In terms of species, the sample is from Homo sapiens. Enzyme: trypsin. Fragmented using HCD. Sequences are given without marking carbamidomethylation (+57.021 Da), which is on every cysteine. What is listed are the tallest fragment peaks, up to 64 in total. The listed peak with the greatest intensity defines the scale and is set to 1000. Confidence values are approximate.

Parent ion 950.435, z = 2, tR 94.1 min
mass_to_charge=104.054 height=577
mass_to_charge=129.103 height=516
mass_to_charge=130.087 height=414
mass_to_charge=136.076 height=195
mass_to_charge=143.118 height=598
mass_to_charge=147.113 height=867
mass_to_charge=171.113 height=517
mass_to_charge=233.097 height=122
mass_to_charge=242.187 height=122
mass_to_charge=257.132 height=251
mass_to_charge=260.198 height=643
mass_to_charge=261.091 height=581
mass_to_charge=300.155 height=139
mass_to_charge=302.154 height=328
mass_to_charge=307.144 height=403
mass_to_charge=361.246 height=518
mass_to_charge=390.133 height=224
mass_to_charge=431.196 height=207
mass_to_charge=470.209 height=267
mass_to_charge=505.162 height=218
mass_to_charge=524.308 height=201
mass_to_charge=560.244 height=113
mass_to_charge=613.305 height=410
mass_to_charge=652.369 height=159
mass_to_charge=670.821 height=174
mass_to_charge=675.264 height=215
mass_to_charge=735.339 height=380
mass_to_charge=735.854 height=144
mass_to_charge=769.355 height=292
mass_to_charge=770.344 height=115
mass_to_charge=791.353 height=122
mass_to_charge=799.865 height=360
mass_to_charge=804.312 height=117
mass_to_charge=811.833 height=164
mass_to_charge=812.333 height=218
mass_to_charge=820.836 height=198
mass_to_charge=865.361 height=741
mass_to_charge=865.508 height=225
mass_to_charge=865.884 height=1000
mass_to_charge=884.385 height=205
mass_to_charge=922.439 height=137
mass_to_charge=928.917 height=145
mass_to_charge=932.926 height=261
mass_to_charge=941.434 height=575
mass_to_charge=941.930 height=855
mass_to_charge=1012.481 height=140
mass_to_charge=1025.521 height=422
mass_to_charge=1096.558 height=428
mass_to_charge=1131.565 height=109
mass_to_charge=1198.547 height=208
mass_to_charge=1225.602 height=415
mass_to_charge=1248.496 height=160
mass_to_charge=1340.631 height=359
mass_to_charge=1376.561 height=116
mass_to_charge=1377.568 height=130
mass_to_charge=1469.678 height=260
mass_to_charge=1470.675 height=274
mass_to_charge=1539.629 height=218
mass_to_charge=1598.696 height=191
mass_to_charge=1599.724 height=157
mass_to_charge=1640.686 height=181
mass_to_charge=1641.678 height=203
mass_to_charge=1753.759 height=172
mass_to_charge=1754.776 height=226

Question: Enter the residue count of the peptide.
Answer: It contains 16 residues.

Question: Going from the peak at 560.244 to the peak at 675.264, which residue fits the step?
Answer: The distance between the peaks is 115.020, which fits the residue mass of aspartate (D), 115.027.

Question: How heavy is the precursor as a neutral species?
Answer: 1898.855 Da [(m/z − 1.00728) × 2].

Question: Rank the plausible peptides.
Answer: GIMEEDEACGRQYTLK (confident, 99%)

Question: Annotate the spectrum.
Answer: y1 at 147.113, y2 at 260.198, y3 at 361.246, y4 at 524.308, y5 at 652.369, y8 at 1025.521, y9 at 1096.558, y10 at 1225.602, y10^2+ at 613.305, y11 at 1340.631, y11^2+ at 670.821, y12 at 1469.678, y12^2+ at 735.339, y13 at 1598.696, y13^2+ at 799.865, b2 at 171.113, b3 at 302.154, b4 at 431.196, b5 at 560.244, b6 at 675.264, b7 at 804.312, b11 at 1248.496, b12 at 1376.561, b13 at 1539.629, b14 at 1640.686, b14^2+ at 820.836, b15 at 1753.759, y1-H2O at 129.103, y1-NH3 at 130.087, y2-H2O at 242.187, y13-NH3^2+ at 791.353, b14-H2O^2+ at 811.833, b14-NH3^2+ at 812.333, a2 at 143.118, p-H2O^2+ at 941.434, p-NH3^2+ at 941.930, int(ME-CO) at 233.097, int(ME) at 261.091, int(MEE) at 390.133, int(MEED) at 505.162, imm. M at 104.054, imm. Y at 136.076, b12 M+1 at 1377.568, y12 M+1 at 1470.675, b14 M+1 at 1641.678, b15 M+1 at 1754.776